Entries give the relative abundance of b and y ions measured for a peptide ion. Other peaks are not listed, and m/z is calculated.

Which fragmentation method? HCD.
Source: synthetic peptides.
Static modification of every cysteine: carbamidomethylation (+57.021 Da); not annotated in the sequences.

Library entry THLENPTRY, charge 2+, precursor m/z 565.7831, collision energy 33
182.081 3 y1
239.114 100 b2
338.182 4 y2
352.198 28 b3
439.230 1 y3
475.246 5 b8²⁺
481.241 6 b4
515.259 41 y8²⁺
536.283 21 y4
595.283 5 b5
650.326 26 y5
779.368 50 y6
892.452 93 y7

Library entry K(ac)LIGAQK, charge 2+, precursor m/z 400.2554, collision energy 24
147.113 9 y1
275.171 6 y2
284.197 38 b2
346.208 4 y3
397.281 12 b3
403.230 39 y4
454.302 2 b4
516.314 100 y5
525.340 4 b5
629.398 25 y6
653.398 3 b6

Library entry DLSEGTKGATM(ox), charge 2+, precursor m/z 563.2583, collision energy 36
166.053 100 y1
229.118 89 b2
267.101 31 y2
316.150 18 b3
366.182 5 b7²⁺
395.159 5 y4
449.203 7 y9²⁺
523.254 20 y5
624.302 17 y6
681.324 77 y7
810.366 21 y8
859.416 6 b9
897.398 57 y9

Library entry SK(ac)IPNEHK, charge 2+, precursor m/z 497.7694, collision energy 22
147.113 3 y1
258.145 75 b2
284.172 4 y2
369.201 1 y6²⁺
371.229 48 b3
413.214 1 y3
454.253 4 y7²⁺
527.257 2 y4
624.310 100 y5
711.367 2 b6
737.394 44 y6
848.426 3 b7